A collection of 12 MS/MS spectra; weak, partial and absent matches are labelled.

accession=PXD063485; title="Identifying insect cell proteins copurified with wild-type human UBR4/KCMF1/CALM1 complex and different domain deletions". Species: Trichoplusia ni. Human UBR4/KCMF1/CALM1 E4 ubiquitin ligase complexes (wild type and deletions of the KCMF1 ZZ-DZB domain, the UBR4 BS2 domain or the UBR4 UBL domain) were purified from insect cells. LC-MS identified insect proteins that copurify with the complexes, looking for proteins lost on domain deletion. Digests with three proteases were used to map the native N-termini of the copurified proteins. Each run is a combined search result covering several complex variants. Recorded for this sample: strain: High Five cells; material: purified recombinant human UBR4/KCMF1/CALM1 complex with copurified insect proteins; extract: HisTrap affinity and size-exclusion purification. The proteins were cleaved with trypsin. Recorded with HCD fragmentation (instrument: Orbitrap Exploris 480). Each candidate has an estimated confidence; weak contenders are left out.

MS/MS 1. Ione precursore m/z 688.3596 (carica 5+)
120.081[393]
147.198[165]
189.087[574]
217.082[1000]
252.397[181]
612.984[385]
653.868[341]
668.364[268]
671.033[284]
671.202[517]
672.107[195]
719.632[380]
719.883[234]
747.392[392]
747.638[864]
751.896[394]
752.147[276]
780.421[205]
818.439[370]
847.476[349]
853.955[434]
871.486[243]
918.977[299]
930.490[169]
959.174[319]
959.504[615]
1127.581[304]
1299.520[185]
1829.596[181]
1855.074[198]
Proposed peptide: no confident match

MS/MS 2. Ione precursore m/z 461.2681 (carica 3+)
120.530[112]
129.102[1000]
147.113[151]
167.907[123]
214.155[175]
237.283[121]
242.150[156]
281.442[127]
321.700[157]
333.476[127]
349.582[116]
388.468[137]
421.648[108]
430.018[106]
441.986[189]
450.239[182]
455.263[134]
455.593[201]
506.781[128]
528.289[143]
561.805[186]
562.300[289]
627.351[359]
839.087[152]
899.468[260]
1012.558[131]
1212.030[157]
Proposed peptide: KIQLTVDRHSGK [90%]
Ion assignments: 129.102 y1-H2O; 627.351 y11^2; 562.300 y10-NH3^2; 899.468 y8; 455.593 prec-NH3^3; 561.805 y10-H2O^2; 450.239 y8^2; 147.113 y1; 455.263 prec-H2O^3; 1012.558 y9; 506.781 y9^2

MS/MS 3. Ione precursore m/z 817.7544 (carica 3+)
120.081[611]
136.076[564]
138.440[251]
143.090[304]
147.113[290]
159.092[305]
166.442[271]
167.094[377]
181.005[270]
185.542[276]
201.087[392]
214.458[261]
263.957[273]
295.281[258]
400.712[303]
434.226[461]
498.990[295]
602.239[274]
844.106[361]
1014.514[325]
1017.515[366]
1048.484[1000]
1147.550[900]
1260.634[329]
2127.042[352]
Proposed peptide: AELAC[+57.0215]VYSALILVDDDVAVTGEK [90%]
Ion assignments: 1048.484 y10; 1147.550 y11; 136.076 immonium Y; 434.226 y4; 201.087 b2; 167.094 y3^2; 1260.634 y12; 400.712 y8-H2O^2; 147.113 y1

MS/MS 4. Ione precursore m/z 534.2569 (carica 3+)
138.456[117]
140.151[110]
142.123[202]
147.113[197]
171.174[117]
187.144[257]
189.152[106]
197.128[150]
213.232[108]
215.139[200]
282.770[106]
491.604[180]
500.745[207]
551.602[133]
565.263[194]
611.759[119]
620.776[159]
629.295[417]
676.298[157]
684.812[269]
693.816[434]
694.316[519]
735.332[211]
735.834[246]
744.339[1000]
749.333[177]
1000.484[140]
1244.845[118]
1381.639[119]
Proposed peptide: LTEQEHSRNETEK [99%]
Ion assignments: 744.339 y12^2; 694.316 y11^2 13C; 693.816 y11^2; 629.295 y10^2; 684.812 y11-H2O^2; 187.144 a2; 735.834 y12-NH3^2; 735.332 y12-H2O^2; 500.745 y8^2; 215.139 b2; 147.113 y1; 565.263 y9^2; 620.776 y10-NH3^2; 197.128 b2-H2O; 1000.484 y8

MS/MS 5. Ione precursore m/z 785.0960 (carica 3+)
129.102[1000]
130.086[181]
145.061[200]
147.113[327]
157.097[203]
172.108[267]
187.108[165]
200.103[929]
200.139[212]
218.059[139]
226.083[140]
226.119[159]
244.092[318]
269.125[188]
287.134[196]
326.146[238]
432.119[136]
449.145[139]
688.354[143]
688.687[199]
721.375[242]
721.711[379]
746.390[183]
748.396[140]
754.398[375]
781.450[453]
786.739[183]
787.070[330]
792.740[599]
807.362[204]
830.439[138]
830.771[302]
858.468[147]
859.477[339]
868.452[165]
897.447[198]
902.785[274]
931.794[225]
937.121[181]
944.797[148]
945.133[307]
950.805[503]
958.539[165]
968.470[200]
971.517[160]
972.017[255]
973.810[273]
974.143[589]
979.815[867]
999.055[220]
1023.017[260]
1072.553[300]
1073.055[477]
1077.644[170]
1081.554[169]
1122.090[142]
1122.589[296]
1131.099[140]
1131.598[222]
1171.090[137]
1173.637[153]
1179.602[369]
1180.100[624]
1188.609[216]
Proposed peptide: ENIANLRQLQSQVLDEELIK [90%]
Ion assignments: 129.102 y1-H2O; 859.477 y7; 147.113 y1; 244.092 b2; 999.055 y17^2; 746.390 y6; 130.086 y1-NH3; 958.539 y8; 1173.637 y10; 226.083 b2-H2O

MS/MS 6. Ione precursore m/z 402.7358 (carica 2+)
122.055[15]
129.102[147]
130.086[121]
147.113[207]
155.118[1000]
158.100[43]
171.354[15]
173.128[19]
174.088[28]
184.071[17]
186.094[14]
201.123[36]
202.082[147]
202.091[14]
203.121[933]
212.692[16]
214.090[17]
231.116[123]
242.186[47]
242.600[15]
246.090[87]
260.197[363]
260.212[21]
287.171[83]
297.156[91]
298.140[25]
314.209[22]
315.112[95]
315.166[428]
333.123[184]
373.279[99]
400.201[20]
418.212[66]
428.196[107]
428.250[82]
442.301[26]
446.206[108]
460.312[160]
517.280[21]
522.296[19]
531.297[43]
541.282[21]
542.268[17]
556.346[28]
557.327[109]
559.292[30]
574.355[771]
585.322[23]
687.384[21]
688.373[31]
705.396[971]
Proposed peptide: VMNSLLK [98%]
Ion assignments: 705.396 y6; 203.121 a2; 574.355 y5; 315.166 internal-NSL; 260.197 y2; 147.113 y1; 333.123 internal-MNS; 460.312 y4; 202.082 internal-NS; 129.102 y1-H2O; 231.116 b2; 130.086 y1-NH3; 557.327 y5-NH3; 446.206 internal-MNSL; 373.279 y3; 315.112 internal-MNS-H2O; 297.156 internal-NSL-H2O; 246.090 internal-MN; 428.250 internal-NSLL; 242.186 y2-H2O; 201.123 internal-SL; 688.373 y6-NH3; 174.088 internal-NS-CO; 556.346 y5-H2O; 442.301 y4-H2O; 314.209 internal-SLL; 687.384 y6-H2O; 173.128 internal-SL-CO; 184.071 internal-NS-H2O

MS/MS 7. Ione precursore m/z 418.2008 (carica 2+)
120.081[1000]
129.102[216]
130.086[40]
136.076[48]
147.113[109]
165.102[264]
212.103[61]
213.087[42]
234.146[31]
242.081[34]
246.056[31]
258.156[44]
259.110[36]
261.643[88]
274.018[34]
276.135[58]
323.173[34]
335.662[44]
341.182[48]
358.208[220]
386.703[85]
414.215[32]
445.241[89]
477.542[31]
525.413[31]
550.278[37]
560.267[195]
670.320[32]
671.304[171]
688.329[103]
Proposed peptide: FQDSPNK [90%]
Ion assignments: 120.081 immonium F; 358.208 y3; 129.102 y1-H2O; 560.267 y5; 671.304 y6-NH3; 147.113 y1; 688.329 y6; 445.241 y4; 212.103 internal-PN; 276.135 b2; 341.182 y3-NH3; 335.662 y6-H2O^2; 130.086 y1-NH3; 259.110 b2-NH3; 670.320 y6-H2O

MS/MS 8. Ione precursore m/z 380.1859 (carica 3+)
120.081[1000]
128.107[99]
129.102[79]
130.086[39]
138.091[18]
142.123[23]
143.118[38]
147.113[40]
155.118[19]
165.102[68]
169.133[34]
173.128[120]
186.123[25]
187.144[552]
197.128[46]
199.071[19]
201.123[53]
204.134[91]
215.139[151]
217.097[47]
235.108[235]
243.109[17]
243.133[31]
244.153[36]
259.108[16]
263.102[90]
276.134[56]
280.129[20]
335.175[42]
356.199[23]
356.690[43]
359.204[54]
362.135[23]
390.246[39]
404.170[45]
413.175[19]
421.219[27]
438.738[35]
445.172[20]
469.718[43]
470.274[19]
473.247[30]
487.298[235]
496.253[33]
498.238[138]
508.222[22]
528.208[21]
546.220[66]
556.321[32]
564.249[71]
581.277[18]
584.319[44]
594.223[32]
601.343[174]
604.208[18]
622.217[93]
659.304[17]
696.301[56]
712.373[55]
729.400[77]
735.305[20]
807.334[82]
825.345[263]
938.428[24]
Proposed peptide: not identified

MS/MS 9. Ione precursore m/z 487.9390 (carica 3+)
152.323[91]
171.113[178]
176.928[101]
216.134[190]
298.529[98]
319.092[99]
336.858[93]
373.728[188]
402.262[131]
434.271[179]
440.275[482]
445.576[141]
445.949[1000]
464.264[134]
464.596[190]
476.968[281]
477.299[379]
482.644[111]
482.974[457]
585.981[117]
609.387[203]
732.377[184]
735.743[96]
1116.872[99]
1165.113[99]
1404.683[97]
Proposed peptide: unidentified

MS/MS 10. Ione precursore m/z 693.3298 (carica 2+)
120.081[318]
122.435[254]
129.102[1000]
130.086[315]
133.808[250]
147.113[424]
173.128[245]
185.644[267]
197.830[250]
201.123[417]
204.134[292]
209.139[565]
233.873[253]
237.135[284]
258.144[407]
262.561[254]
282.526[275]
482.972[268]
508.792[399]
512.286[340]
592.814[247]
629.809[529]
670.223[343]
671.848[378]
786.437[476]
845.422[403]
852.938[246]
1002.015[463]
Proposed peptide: no reliable match

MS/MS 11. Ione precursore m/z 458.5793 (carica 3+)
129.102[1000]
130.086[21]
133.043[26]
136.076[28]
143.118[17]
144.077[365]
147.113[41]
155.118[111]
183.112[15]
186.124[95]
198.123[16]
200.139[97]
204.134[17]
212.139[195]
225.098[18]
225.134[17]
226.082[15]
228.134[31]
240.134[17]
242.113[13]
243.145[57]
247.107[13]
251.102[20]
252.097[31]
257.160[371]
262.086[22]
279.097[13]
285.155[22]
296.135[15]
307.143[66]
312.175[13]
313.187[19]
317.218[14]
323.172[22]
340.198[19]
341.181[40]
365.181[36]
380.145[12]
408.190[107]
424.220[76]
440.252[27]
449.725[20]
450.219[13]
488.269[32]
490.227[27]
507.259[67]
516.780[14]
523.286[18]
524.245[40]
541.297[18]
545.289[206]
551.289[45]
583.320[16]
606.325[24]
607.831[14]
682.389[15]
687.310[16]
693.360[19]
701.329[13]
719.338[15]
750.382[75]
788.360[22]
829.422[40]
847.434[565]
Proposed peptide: GIGGK[+114.0429]PGSVVTC[+57.0215]K [99%]
Ion assignments: 129.102 y1-H2O; 847.434 y8; 257.160 a4; 545.289 y9^2; 408.190 y3; 200.139 a3; 424.220 y8^2; 750.382 y7; 507.259 y4; 307.143 y2; 147.113 y1; 341.181 internal-PGSV; 829.422 y8-H2O; 228.134 b3; 440.252 internal-PGSVV; 490.227 y4-NH3; 133.043 immonium C(cam); 606.325 y5; 285.155 b4; 130.086 y1-NH3; 693.360 y6; 541.297 internal-PGSVVT; 143.118 a2; 242.113 internal-PGS

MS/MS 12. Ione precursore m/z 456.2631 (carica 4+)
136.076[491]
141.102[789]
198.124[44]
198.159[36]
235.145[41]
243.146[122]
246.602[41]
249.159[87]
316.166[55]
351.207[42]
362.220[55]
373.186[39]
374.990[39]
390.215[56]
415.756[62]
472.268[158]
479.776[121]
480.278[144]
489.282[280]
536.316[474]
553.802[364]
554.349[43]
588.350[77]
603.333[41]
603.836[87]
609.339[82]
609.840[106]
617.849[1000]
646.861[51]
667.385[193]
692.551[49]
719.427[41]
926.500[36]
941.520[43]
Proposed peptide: K[+114.0429]FVVYIERIQREK [90%]
Ion assignments: 617.849 y9^2; 136.076 immonium Y; 536.316 y8^2; 489.282 b3; 667.385 y10^2; 480.278 y7^2 13C; 479.776 y7^2; 609.840 y9-NH3^2 13C; 609.339 y9-NH3^2; 588.350 b4; 390.215 b2; 362.220 a2; 941.520 y7-NH3; 554.349 internal-RIQR; 373.186 b2-NH3